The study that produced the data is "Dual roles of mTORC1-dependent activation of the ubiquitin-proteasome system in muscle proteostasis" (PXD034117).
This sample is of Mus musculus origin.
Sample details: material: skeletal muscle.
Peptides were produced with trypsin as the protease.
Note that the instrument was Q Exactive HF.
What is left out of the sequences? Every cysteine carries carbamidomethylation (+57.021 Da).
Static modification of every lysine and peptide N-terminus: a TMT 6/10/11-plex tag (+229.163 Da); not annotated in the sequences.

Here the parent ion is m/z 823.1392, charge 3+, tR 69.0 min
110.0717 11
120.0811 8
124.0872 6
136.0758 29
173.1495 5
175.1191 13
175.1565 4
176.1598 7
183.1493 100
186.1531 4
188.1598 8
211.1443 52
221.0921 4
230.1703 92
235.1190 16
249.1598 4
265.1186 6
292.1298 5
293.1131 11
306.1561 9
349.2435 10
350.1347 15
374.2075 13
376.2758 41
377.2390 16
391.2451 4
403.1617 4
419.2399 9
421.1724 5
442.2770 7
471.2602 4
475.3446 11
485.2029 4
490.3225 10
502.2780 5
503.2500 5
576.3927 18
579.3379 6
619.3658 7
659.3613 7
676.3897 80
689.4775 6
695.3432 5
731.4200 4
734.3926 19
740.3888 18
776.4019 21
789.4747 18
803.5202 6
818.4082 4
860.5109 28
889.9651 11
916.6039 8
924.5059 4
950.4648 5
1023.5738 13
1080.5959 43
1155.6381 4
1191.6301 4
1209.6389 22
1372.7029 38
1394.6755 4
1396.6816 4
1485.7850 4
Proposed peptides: {"FLEDSEKEDLNITVK": "almost certain"}
Modifications: only the fixed ones
Formula: C102[13C]12H186N21[15N]3O35
Monoisotopic mass: 2466.3826 Da
Explained intensity: 30%
Source protein: Metalloendopeptidase OMA1, mitochondrial (Oma1, Q9D8H7)
Protein's organism: Mus musculus
Measured neutral mass: 2466.396 Da
What each peak is:
imm(F) 120.0811
whole tag 230.1703
a1 349.2435
y1 376.2758
b1 377.2390
y2 475.3446
b2 490.3225
y3 576.3927
b3 619.3658
y4 689.4775
b4 734.3926
b9++ 776.4019
y5 803.5202
b11++ 889.9651
y6 916.6039
b6 950.4648